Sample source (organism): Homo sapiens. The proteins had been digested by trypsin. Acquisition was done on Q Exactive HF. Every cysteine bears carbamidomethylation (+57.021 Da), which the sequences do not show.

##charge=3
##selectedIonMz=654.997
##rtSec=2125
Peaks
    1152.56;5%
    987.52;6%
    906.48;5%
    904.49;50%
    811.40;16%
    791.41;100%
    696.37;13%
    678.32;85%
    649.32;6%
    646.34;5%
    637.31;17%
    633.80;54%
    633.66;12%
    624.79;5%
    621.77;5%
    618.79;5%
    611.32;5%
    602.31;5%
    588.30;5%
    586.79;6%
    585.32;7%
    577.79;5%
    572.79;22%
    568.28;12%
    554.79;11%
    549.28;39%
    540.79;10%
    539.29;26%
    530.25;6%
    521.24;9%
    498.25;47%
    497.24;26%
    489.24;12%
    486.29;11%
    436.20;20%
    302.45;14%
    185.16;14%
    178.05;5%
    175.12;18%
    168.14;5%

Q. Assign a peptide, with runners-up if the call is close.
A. RPQDAKN(deam)TM(ox)ILEICTR
Match probability: 99%

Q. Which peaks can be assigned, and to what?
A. 175.12: y1 +R | 436.20: y3 +CT | 549.28: y4 +I | 678.32: y5 +E | 791.41: y6 +L | 904.49: y7 +I | 1152.56: y9 +TM(ox) | 497.24: b4 | 568.28: b5 +A | 696.37: b6 +K | 811.40: b7 +N(deam) | 530.25: b9++ +TM(ox) | 586.79: b10++ +I | 521.24: b9-H2O++ | 577.79: b10-H2O++ | 633.66: parent-CH4SO+++ | 649.32: parent-NH3+++

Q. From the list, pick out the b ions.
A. b4, b5, b6, b7, b9 and b10.

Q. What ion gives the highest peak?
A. m/z 791.41, ion y6, the last 6 residues (LEICTR), charge 1+.

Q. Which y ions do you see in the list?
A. y1, y3, y4, y5, y6, y7 and y9.